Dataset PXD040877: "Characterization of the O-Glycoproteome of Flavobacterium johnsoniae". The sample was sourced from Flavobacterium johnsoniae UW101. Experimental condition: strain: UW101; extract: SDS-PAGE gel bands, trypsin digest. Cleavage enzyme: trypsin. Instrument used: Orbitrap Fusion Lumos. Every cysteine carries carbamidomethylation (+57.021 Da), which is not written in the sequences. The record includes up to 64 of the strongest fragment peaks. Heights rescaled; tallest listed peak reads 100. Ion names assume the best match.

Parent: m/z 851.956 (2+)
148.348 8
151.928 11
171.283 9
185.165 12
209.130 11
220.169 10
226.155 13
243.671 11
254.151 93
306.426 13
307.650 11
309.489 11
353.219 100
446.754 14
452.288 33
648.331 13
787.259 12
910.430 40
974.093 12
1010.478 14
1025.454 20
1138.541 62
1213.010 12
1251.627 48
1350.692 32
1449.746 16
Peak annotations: a2 (226.16), b2 (254.15), b3 (353.22), b4 (452.29), y5 (648.33), y7 (910.43), y8 (1025.45), y9 (1138.54), y10 (1251.63), y11 (1350.69)
Candidates: {"[Delta:H(2)C(2)]-LNVVILDFDDEKTR": "favoured"}